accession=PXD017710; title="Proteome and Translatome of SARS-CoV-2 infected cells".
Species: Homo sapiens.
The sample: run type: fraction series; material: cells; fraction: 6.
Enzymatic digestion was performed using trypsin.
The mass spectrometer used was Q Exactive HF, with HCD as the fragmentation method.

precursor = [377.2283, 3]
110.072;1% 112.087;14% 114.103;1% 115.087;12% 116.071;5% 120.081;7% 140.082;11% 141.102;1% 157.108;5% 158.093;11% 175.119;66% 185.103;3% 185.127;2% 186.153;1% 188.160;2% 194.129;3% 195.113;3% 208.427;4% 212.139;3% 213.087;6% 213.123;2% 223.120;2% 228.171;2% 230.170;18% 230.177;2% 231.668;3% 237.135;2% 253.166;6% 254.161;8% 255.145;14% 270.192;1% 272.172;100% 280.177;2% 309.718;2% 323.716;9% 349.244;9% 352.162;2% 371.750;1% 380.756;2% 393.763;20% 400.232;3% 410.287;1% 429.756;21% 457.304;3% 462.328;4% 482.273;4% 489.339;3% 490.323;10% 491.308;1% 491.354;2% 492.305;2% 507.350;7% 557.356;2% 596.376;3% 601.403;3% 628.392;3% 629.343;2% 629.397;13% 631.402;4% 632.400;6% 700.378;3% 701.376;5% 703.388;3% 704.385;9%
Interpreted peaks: 175.119 [y1 +R], 272.172 [y2 +P], 490.323 [b2 +[TMT6plex]-FI], 323.716 [b3(2+) +R], 429.756 [b5(2+) +PD], 157.108 [y1-H2O], 158.093 [y1-NH3], 254.161 [y2-H2O], 255.145 [y2-NH3], 629.397 [b3-NH3], 349.244 [a1], 462.328 [a2], 213.087 [int. PD], 270.192 [int. IR], 482.273 [int. IRPD], 112.087 [R-NH3 immonium], 120.081 [F immonium], 230.170 [tag ion]
Possible sequences:
  [TMT6plex]-FIRPDPR (90%)
Mods: a TMT 6/10/11-plex tag on the N-terminus
Chemical formula: C49[13C]4H85N14[15N]O12
Explained intensity: 66%
Bonds covered: 4 of 6
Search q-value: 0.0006
Source protein: FAS-associated factor 2 (FAF2, Q96CS3)
Protein's organism: Homo sapiens
Residues whose order the peaks leave open: F1-I2, P4-D5